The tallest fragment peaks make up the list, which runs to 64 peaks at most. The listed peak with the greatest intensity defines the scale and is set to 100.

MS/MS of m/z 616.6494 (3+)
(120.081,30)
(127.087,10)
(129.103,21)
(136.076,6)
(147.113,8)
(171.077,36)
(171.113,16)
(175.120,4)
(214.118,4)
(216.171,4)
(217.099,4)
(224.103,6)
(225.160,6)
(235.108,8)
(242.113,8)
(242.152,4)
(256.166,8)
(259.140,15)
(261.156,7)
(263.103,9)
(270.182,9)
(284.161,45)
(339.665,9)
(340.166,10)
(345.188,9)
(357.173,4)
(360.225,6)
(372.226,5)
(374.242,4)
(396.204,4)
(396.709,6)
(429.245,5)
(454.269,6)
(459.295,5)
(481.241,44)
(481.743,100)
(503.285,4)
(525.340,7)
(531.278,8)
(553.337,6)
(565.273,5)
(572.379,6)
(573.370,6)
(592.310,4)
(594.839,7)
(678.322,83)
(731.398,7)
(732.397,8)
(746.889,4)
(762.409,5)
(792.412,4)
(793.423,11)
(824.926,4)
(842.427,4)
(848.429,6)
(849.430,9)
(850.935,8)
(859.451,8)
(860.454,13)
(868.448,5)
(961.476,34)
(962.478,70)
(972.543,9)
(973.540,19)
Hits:
* FDAERPVDC[Carbamidomethyl]SVIVVNK, probability 90%
Mods: carbamidomethylation on C9
Error: +0.9 ppm
Cleavages seen: 7 of 15
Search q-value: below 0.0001
From protein: Nuclear receptor coactivator 5 (Ncoa5, Q91W39)
Species: Mus musculus
Neutral mass: 1846.926 Da
Marked peaks: 120.081: immonium F; 129.103: y1-H2O; 147.113: y1; 235.108: a2; 261.156: y2; 263.103: b2; 360.225: y3; 459.295: y4; 572.379: y5; 793.423: y14²⁺; 850.935: y15²⁺

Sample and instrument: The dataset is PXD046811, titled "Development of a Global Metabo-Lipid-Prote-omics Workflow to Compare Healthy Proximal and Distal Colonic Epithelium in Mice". The analysed material came from Mus musculus. The peptides come from proteins digested with trypsin. Acquired on Q Exactive HF-X with HCD.